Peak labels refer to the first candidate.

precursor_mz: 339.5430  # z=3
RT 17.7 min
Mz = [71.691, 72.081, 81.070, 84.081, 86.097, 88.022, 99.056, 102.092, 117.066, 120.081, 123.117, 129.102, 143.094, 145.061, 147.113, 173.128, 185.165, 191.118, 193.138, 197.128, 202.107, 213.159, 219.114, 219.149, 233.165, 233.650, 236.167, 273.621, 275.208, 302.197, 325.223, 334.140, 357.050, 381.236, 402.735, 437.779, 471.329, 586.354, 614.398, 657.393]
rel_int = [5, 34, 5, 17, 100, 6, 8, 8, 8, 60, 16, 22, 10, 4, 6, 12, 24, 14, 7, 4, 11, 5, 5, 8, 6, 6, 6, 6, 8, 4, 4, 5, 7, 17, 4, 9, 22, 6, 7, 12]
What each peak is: 147.113 y1; 275.208 y2; 471.329 y4; 236.167 y4 2+; 586.354 y5; 657.393 y6; 402.735 y7 2+; 213.159 b2; 129.102 y1-H2O; 185.165 a2; 191.118 internal FA-CO; 197.128 internal PV; 219.114 internal FA; 325.223 internal PVK; 334.140 internal FAD; 72.081 imm V; 84.081 imm K-NH3; 86.097 imm L/I; 120.081 imm F
Possible peptides:
- IVFADPVKK [99%]
PTMs: none
Formula: C49H81N11O12
Monoisotopic mass: 1015.6066 Da
Error: +0.5 ppm
Share of listed intensity explained: 68%
Bond coverage: 6 of 8
Protein: Purine nucleoside phosphorylase LACC1 (LACC1, Q8IV20)
Protein positions: 287-295
Taxon: Homo sapiens
Order not fixed by the main ion series: I1-V2, P6-V7

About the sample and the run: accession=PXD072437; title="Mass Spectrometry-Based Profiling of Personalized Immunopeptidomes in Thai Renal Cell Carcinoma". The biological material was derived from Homo sapiens. Immunopeptidomes of renal cell carcinoma tumours from 13 patients were profiled to find tumour-specific HLA class I ligands and neoantigens. Patient exome sequencing gave personalised protein databases. Peptides were identified by database search and de novo sequencing, and each tumour's peptides were fractionated and run as a fraction series. Conditions of this sample: material: kidney tumour tissue; clinical group: renal cell carcinoma; extract: HLA class I immunopeptides (W6/32 immunoprecipitation); fraction: 2. The samples were not digested with a protease. Instrument used: Q Exactive HF.